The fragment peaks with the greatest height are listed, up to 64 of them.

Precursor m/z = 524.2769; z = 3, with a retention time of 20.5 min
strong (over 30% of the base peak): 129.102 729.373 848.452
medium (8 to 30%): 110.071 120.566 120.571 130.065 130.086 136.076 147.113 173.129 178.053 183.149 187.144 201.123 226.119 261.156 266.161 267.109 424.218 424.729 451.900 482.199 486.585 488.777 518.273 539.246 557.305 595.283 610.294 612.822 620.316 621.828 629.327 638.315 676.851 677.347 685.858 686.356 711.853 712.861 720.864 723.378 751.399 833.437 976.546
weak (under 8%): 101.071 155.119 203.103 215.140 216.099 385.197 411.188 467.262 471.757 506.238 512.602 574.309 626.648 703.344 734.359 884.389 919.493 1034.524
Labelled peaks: 147.113 [y1], 261.156 [y2], 424.218 [y3], 539.246 [y4], 638.315 [y5], 751.399 [y6], 848.452 [y7], 424.729 [y7(2+)], 976.546 [y8], 488.777 [y8(2+)], 557.305 [y9(2+)], 621.828 [y10(2+)], 685.858 [y11(2+)], 729.373 [y12(2+)], 486.585 [y12(3+)], 201.123 [b2], 595.283 [b5], 723.378 [b6], 467.262 [b8(2+)], 574.309 [b10(2+)], 712.861 [b12(2+)], 129.102 [y1-H2O], 130.086 [y1-NH3], 612.822 [y10-H2O(2+)], 676.851 [y11-H2O(2+)], 677.347 [y11-NH3(2+)], 720.864 [y12-NH3(2+)], 173.129 [a2], 518.273 [precursor-H2O(3+)], 216.099 [int. SQ], 266.161 [int. HK], 267.109 [int. EH], 482.199 [int. SQEH], 101.071 [immonium Q], 110.071 [immonium H], 136.076 [immonium Y], 686.356 [y11(2+) M+1]
Peptide: LSQEHKPLVDYNK
Est. probability: 0.99
Mods: none | Elemental formula: C70H111N19O22 | Error: -4.0 ppm | Matched intensity: 72% | Bond coverage: 12 of 12 | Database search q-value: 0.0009 | Taxon: Caenorhabditis elegans | Order not fixed by the main ion series: none

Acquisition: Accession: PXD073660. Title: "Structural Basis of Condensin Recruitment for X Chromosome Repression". The sample was taken from Caenorhabditis elegans. Sample details: treatment: BS3 cross-linking; dose: 0.5 mM BS3; extract: in-gel trypsin digest of cross-linked bands. Digested with trypsin. Measurements were performed with Orbitrap Ascend as the instrument.